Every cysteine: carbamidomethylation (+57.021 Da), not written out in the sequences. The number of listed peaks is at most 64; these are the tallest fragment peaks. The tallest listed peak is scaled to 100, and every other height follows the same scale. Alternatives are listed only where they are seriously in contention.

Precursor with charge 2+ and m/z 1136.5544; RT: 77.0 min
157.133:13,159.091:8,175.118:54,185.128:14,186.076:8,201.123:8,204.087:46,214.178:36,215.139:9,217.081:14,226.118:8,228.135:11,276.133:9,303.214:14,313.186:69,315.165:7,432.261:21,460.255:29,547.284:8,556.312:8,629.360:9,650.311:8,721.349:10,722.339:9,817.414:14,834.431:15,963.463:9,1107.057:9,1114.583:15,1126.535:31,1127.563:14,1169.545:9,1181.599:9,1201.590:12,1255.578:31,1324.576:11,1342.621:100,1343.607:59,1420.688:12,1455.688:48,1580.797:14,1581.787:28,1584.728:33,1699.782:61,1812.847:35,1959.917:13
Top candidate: AIQFLDEISEYELSSDEKR
Confidence: 99%
Modifications: none | Molecular formula: C99H154N24O37 | Theoretical neutral mass: 2271.0907 Da | Precursor mass error: +1.6 ppm | Explained intensity: 59% | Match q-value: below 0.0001 | Protein's organism: Dreissena polymorpha | Measured neutral mass: 2271.094 Da
Explained peaks: 1342.621: y11; 313.186: b3; 175.118: y1; 1455.688: y12; 1812.847: y15; 1584.728: y13; 1126.535: y9; 1255.578: y10; 460.255: b4; 432.261: y3; 834.431: y7; 303.214: y2; 817.414: b7; 185.128: b2; 217.081: SE internal; 1959.917: y16; 157.133: a2; 721.349: y6; 963.463: y8; 276.133: QF internal; 556.312: b5-17; 201.123: IS internal; 547.284: y4

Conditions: Origin (species): Dreissena polymorpha. Proteolysis was carried out with trypsin. The mass spectrometer used for acquisition was Q Exactive HF.